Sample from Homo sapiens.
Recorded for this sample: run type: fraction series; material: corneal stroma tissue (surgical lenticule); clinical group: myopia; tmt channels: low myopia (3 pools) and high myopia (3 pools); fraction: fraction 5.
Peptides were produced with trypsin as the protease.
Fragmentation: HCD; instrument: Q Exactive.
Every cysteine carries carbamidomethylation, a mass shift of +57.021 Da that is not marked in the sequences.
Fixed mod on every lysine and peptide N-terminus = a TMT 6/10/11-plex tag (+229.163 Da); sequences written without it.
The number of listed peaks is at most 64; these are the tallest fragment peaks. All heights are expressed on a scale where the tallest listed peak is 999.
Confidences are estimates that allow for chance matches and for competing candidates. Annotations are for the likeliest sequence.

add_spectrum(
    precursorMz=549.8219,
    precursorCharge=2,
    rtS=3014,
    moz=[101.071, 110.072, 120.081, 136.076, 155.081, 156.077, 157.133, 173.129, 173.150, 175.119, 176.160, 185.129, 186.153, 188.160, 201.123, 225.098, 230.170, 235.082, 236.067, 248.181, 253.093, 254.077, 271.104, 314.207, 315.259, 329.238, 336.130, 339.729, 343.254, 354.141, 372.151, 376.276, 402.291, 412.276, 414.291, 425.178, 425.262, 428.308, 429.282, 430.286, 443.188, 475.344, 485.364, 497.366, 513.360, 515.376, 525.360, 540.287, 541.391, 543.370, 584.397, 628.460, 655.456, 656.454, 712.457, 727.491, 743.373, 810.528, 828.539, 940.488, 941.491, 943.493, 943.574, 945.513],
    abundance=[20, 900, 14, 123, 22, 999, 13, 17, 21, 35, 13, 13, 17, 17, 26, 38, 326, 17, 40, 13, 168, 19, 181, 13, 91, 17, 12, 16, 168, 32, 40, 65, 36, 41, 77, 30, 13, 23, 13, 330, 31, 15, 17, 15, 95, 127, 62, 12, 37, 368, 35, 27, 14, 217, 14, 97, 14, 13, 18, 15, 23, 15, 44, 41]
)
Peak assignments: 110.07 = imm. H; 156.08 = y1; 157.13 = IA-CO internal; 173.13 = SI-CO internal; 185.13 = IA internal; 201.12 = SI internal; 230.17 = whole tag; 253.09 = y2-H2O; 271.10 = y2; 314.21 = SII internal; 315.26 = a1; 343.25 = b1; 354.14 = y3-H2O; 372.15 = y3; 402.29 = a2; 412.28 = b2-H2O; 425.18 = y4-H2O; 430.29 = b2; 443.19 = y4; 515.38 = a3; 525.36 = b3-H2O; 543.37 = b3; 628.46 = a4; 656.45 = b4; 727.49 = b5; 810.53 = b6-H2O; 828.54 = b6; 943.57 = b7
Match: LSIIATDH [secure, 99%]
Mods: only the fixed ones
Molecular formula: C46[13C]4H84N11[15N]O15
Precursor mass error: +0.8 ppm
Matched intensity: 81%
Bond coverage: 7 of 7
Protein: Collagen alpha-1(VI) chain (COL6A1, P12109)
Protein positions: 200-207
Organism: Homo sapiens
Neutral mass: 1097.629 Da
Residues whose order the peaks leave open: none